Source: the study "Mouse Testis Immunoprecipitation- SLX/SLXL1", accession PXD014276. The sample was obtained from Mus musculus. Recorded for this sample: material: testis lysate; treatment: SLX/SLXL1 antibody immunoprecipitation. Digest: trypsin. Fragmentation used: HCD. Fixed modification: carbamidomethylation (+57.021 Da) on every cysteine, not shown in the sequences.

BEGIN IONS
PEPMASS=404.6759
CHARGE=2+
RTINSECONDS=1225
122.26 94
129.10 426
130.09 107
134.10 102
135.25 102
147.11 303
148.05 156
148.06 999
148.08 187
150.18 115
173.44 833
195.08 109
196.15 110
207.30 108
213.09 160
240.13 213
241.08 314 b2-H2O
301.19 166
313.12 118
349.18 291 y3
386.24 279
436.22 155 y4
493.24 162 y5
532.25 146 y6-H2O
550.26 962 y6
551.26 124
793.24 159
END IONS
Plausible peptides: {"EEGGSSSR": "secure, 99%"}
PTMs: none
Theoretical neutral mass: 807.3359 Da
Mass error: +1.7 ppm
Explained intensity: 29%
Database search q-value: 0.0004
Species: Mus musculus
Neutral mass: 807.337 Da
Stretches of unproven order: S6-R8